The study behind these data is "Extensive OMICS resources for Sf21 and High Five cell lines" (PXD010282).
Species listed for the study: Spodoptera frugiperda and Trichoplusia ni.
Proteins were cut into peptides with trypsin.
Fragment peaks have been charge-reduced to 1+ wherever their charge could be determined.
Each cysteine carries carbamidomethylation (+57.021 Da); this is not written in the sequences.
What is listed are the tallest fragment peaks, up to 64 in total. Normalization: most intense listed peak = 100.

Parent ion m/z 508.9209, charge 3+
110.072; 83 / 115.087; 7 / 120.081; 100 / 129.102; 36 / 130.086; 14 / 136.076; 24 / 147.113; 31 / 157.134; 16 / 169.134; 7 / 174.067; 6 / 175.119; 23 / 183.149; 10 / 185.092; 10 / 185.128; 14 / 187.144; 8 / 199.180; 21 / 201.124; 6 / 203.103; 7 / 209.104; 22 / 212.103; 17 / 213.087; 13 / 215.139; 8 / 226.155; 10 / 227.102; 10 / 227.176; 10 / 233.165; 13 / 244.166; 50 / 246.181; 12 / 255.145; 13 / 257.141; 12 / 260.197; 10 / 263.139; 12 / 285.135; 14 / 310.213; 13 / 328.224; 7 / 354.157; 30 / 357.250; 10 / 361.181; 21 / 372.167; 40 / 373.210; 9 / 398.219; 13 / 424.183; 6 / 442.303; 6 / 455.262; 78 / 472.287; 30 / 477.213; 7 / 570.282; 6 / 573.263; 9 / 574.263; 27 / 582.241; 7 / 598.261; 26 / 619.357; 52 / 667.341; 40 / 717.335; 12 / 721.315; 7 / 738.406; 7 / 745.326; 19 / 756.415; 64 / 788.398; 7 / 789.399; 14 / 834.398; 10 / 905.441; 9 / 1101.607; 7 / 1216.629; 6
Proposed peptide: HAYPEFLPDPNPK, 99%
Modifications: none
Formula: C72H101N17O20
Precursor error: -0.0 ppm
Share of listed intensity explained: 54%
Cleavages seen: 9 of 12
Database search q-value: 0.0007
Peaks accounted for: 147.113 y1, 244.166 y2, 455.262 y4, 570.282 y5, 667.341 y6, 209.104 b2, 372.167 b3, 598.261 b5, 745.326 b6, 129.102 y1-H2O, 130.086 y1-NH3, 226.155 y2-H2O, 354.157 b3-H2O, 717.335 a6, 185.092 internal PD-CO, 212.103 internal PN, 213.087 internal PD, 227.102 internal PE, 424.183 internal PDPN, 110.072 Imm-H, 120.081 Imm-F, 136.076 Imm-Y